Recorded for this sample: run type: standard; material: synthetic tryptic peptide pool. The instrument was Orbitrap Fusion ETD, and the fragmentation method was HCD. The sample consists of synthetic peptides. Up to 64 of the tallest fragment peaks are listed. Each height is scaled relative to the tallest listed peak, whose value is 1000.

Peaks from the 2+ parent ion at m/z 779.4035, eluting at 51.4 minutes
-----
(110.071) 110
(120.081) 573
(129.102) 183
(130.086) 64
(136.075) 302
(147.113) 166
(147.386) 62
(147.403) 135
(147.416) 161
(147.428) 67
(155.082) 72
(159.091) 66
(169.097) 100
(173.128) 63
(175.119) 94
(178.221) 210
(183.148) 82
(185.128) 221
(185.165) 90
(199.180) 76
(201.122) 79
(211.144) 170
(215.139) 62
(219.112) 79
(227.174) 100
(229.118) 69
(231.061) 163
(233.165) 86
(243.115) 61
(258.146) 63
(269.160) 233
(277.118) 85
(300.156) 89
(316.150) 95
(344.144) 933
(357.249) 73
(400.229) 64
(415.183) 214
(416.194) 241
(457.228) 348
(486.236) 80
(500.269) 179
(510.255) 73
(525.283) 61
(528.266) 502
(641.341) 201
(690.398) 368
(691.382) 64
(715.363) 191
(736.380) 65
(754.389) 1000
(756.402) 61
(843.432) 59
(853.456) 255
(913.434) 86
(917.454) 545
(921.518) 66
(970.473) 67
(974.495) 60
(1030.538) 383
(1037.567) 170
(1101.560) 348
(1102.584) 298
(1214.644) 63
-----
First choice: DDIIALYPQLM[Oxidation]HL (0.99)
PTMs: oxidation on M11; Formula: C71H112N16O21S; Calculated mass: 1556.7909 Da; Error: +1.0 ppm; Share of listed intensity explained: 57%; Backbone bonds with an ion: 8 of 12; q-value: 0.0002; Precursor neutral mass: 1556.792 Da; Stretches of unproven order: P8-L10, H12-L13
Matched peaks:
269.160,y2 +HL
416.194,y3 +M[Oxidation]
754.389,y6 +PQL
917.454,y7 +Y
1030.538,y8 +L
231.061,b2 +DD
344.144,b3 +I
457.228,b4 +I
528.266,b5 +A
690.398,y6-CH4SO
853.456,y7-CH4SO
1037.567,y9-CH4SO
510.255,b5-H2O
316.150,a3
500.269,a5
185.128,int(IA)
199.180,int(II-CO)
201.122,int(DI-CO)
227.174,int(II)
229.118,int(DI)
486.236,int(PQLM[Oxidation])
110.071,H immonium
136.075,Y immonium